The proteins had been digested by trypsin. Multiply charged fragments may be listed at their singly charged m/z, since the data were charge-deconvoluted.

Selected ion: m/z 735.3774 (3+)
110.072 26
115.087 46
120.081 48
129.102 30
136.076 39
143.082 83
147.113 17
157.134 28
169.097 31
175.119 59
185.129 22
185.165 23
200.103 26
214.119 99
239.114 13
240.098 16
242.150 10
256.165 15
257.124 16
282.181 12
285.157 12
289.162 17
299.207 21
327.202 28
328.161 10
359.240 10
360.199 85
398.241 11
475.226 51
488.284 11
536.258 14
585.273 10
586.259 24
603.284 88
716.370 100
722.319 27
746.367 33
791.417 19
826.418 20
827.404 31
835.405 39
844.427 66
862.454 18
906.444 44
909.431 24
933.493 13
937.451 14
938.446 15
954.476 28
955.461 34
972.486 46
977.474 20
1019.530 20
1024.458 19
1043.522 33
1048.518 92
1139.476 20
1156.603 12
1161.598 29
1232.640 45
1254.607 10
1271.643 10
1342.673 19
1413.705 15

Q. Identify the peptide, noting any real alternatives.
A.
  AAALAQQHAADLAQQLQDANR, 0.99

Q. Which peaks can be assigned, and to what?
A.
175.119  y1
289.162  y2
360.199  y3
475.226  y4
603.284  y5
716.370  y6
844.427  y7
972.486  y8
1043.522  y9
1156.603  y10
1271.643  y11
1342.673  y12
1413.705  y13
143.082  b2
214.119  b3
327.202  b4
398.241  b5
791.417  b8
862.454  b9
933.493  b10
1048.518  b11
1161.598  b12
1232.640  b13
585.273  y5-H2O
586.259  y5-NH3
826.418  y7-H2O
827.404  y7-NH3
954.476  y8-H2O
955.461  y8-NH3
1254.607  y11-NH3
115.087  a2
299.207  a4
157.134  AL-CO internal
185.129  AL internal
200.103  AQ internal
242.150  QL internal
256.165  AAL internal
257.124  QQ internal
328.161  AQQ internal
110.072  immonium H